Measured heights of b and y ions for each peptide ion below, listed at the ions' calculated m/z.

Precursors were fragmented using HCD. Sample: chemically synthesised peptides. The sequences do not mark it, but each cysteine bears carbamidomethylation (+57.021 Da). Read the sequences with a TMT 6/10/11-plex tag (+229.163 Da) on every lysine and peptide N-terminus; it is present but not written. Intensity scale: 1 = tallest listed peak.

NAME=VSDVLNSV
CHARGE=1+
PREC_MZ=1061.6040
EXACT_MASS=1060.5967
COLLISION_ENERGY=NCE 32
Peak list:
205.118|0.01 "y2"
319.161|0.01 "y3"
329.239|0.21 "b1"
416.271|0.09 "b2"
531.298|1.00 "b3"
630.366|0.53 "b4"
743.450|0.38 "b5"
857.493|0.29 "b6"
944.525|0.12 "b7"
END

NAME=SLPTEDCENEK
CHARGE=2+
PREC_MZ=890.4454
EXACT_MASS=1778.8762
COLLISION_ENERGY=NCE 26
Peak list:
317.202|0.31 "b1"
376.276|0.25 "y1"
430.286|1.00 "b2"
505.318|0.07 "y2"
527.339|0.02 "b3"
619.361|0.15 "y3"
628.387|0.05 "b4"
675.806|0.15 "y9^2+"
732.348|0.14 "y10^2+"
748.404|0.05 "y4"
757.429|0.14 "b5"
872.456|0.47 "b6"
908.435|0.45 "y5"
1023.461|0.16 "y6"
1032.487|0.03 "b7"
1152.504|0.06 "y7"
1161.530|0.09 "b8"
1253.552|0.05 "y8"
1350.604|0.86 "y9"
1404.615|0.12 "b10"
1463.689|0.11 "y10"
END

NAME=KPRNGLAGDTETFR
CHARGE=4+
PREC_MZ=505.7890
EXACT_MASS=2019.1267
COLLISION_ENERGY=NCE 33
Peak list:
175.119|0.38 "y1"
280.866|0.03 "b3^3+"
294.218|0.11 "b1^2+"
318.880|0.04 "b4^3+"
322.187|0.08 "y2"
327.166|0.04 "y5^2+"
337.887|0.10 "b5^3+"
375.582|0.11 "b6^3+"
399.261|0.12 "b7^3+"
418.268|0.08 "b8^3+"
423.235|0.43 "y3"
456.610|1.00 "b9^3+"
490.293|0.82 "b10^3+"
533.307|0.20 "b11^3+"
552.278|0.26 "y4"
562.869|0.11 "b6^2+"
566.990|0.06 "b12^3+"
598.387|0.06 "b7^2+"
616.012|0.05 "b13^3+"
626.898|0.08 "b8^2+"
653.325|0.33 "y5"
684.412|0.38 "b9^2+"
717.360|0.10 "y13^2+"
734.935|0.10 "b10^2+"
768.352|0.07 "y6"
799.457|0.10 "b11^2+"
825.374|0.19 "y7"
849.981|0.03 "b12^2+"
896.411|0.07 "y8"
END

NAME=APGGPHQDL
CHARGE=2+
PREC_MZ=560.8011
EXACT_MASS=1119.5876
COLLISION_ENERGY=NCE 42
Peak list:
132.102|0.04 "y1"
247.129|0.01 "y2"
301.207|0.22 "b1"
373.711|0.14 "b6^2+"
437.740|0.06 "b7^2+"
455.282|0.09 "b3"
495.254|0.07 "b8^2+"
512.303|1.00 "b4"
609.356|0.08 "b5"
746.415|0.06 "b6"
820.395|0.03 "y8"
END

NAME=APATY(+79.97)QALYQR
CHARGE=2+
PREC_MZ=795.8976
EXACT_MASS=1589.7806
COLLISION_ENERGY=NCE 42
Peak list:
175.119|0.77 "y1"
301.207|1.00 "b1"
303.178|0.21 "y2"
398.260|0.08 "b2"
466.241|0.24 "y3"
469.297|0.23 "b3"
570.345|0.25 "b4"
579.325|0.14 "y4"
650.362|0.16 "y5"
778.421|0.08 "y6"
813.375|0.07 "b5"
941.433|0.14 "b6"
1012.470|0.18 "b7"
1021.450|0.06 "y7"
1122.498|0.08 "y8"
1193.535|0.07 "y9"
1290.588|0.21 "y10"
END

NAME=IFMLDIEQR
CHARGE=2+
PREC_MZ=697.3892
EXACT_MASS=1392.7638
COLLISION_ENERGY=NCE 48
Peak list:
175.119|0.86 "y1"
303.178|1.00 "y2"
343.254|0.75 "b1"
432.220|0.07 "y3"
490.323|0.60 "b2"
545.304|0.54 "y4"
621.363|0.36 "b3"
660.331|0.05 "y5"
734.447|0.08 "b4"
773.415|0.02 "y6"
849.474|0.45 "b5"
904.456|0.03 "y7"
1051.524|0.03 "y8"
END

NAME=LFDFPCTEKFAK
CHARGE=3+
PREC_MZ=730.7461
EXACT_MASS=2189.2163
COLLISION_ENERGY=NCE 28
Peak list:
343.254|0.19 "b1"
376.276|0.07 "y1"
447.313|0.06 "y2"
476.323|0.15 "y4^2+"
490.323|0.05 "b2"
540.845|0.04 "y5^2+"
591.368|0.02 "y6^2+"
594.381|0.06 "y3"
605.350|0.60 "b3"
671.384|0.03 "y7^2+"
719.910|0.36 "y8^2+"
752.418|0.13 "b4"
793.444|1.00 "y9^2+"
798.928|0.09 "b9^2+"
850.958|0.11 "y10^2+"
872.463|0.04 "b10^2+"
907.981|0.06 "b11^2+"
924.492|0.22 "y11^2+"
END

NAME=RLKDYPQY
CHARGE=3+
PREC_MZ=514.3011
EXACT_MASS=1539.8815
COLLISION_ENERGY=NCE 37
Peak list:
182.081|0.08 "y1"
193.639|0.03 "b1^2+"
310.140|0.03 "y2"
386.271|0.04 "b1"
407.193|0.18 "y3"
428.810|0.03 "b3^2+"
486.324|1.00 "b4^2+"
567.855|0.11 "b5^2+"
570.256|0.10 "y4"
616.382|0.07 "b6^2+"
680.411|0.07 "b7^2+"
END

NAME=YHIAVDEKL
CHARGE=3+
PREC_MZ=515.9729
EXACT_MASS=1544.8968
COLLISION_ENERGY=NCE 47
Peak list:
132.102|0.01 "y1"
265.650|0.15 "b2^2+"
322.192|0.04 "b3^2+"
357.710|0.02 "b4^2+"
393.234|0.74 "b1"
489.360|0.12 "y2"
530.292|1.00 "b2"
618.402|0.09 "y3"
643.377|0.04 "b3"
714.414|0.02 "b4"
733.429|0.08 "y4"
832.498|0.02 "y5"
903.535|0.02 "y6"
END

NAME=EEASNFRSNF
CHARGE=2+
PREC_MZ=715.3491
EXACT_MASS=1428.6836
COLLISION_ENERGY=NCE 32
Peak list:
166.086|0.05 "y1"
280.129|0.10 "y2"
359.213|0.52 "b1"
367.161|0.06 "y3"
488.255|0.61 "b2"
523.262|0.11 "y4"
532.272|0.63 "b7^2+"
559.292|0.47 "b3"
575.788|0.16 "b8^2+"
632.810|0.56 "b9^2+"
646.325|0.41 "b4"
670.331|0.16 "y5"
760.367|1.00 "b5"
784.374|0.09 "y6"
871.406|0.22 "y7"
907.436|0.40 "b6"
942.443|0.50 "y8"
1071.485|0.51 "y9"
END

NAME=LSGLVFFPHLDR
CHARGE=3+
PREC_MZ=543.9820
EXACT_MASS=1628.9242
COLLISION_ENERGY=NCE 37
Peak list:
175.119|0.23 "y1"
270.648|0.27 "y4^2+"
290.146|0.04 "y2"
319.174|0.33 "y5^2+"
343.254|0.05 "b1"
392.709|0.03 "y6^2+"
403.230|0.17 "y3"
430.286|0.03 "b2"
487.308|0.31 "b3"
540.289|0.23 "y4"
600.392|0.90 "b4"
637.342|1.00 "y5"
699.460|0.93 "b5"
784.410|0.20 "y6"
846.529|0.39 "b6"
931.478|0.20 "y7"
993.597|0.05 "b7"
1030.547|0.02 "y8"
END

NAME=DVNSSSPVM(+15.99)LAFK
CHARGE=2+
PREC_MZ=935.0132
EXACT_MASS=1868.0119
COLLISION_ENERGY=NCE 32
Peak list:
345.197|0.74 "b1"
376.276|0.83 "y1"
444.266|0.50 "b2"
523.344|0.78 "y2"
525.815|0.03 "y7^2+"
558.308|0.47 "b3"
594.381|0.63 "y3"
645.341|0.38 "b4"
707.465|0.33 "y4"
732.373|0.48 "b5"
819.405|1.00 "b6"
854.501|0.13 "y5"
916.457|0.03 "b7"
953.569|0.01 "y6"
1015.526|0.38 "b8"
1050.622|0.26 "y7"
1137.654|0.09 "y8"
1162.561|0.13 "b9"
1224.686|0.08 "y9"
1275.645|0.10 "b10"
1311.718|0.07 "y10"
1346.682|0.11 "b11"
1425.761|0.07 "y11"
1493.751|0.06 "b12"
1524.829|0.04 "y12"
END

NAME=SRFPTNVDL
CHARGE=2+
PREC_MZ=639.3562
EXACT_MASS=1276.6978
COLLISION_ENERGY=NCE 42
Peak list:
132.102|0.20 "y1"
247.129|0.28 "y2"
317.202|0.10 "b1"
359.216|0.08 "b4^2+"
409.740|0.22 "b5^2+"
466.761|1.00 "b6^2+"
473.303|0.28 "b2"
516.295|0.15 "b7^2+"
573.809|0.70 "b8^2+"
620.372|0.07 "b3"
658.341|0.07 "y6"
818.472|0.08 "b5"
932.515|0.33 "b6"
961.510|0.02 "y8"
1146.610|0.05 "b8"
END

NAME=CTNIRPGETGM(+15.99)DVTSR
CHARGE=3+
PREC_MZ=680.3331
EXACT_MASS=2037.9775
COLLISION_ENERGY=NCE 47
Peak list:
175.119|0.97 "y1"
262.151|0.38 "y2"
363.199|0.19 "y3"
390.201|0.40 "b1"
437.742|0.19 "b5^2+"
462.267|1.00 "y4"
486.268|0.03 "b6^2+"
491.249|0.30 "b2"
577.294|0.49 "y5"
579.300|0.21 "b8^2+"
605.291|0.92 "b3"
629.824|0.07 "b9^2+"
658.335|0.19 "b10^2+"
718.376|0.33 "b4"
END